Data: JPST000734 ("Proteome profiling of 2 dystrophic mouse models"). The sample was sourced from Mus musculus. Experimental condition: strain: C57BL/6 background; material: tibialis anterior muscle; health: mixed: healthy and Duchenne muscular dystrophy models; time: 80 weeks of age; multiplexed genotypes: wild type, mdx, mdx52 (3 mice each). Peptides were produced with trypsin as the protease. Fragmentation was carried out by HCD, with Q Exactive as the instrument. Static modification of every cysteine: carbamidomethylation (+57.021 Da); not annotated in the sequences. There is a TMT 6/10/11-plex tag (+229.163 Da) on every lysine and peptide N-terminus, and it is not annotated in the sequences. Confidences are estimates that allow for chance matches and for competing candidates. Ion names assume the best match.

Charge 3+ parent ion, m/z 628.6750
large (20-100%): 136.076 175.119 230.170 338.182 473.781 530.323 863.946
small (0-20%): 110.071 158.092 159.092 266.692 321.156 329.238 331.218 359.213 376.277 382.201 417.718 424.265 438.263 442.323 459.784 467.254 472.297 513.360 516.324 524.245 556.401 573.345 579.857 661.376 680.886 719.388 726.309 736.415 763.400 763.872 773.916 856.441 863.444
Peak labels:
175.119: y1 +R
338.182: y2 +Y
524.245: y4 +AD
726.309: y6 +SD
438.263: b3^2 +KCQ
473.781: b4^2 +A
530.323: b5^2 +L
579.857: b6^2 +V
680.886: b8^2 +SD
773.916: b10^2 +AD
158.092: y1-NH3
321.156: y2-NH3
136.076: Y immonium
230.170: intact tag
First choice: KCQALVSDADYR
Match probability: 99%
PTMs: only the fixed ones | Elemental formula: C75[13C]8H136N20[15N]2O25S | Monoisotopic mass: 1882.9977 Da | Cleavages seen: 7 of 11 | Source protein: Nebulin (Neb, A0A571BF58) | Position in protein: 2366-2377 | Organism: Mus musculus | Residues whose order the peaks leave open: K1-Q3, S7-D8, A9-D10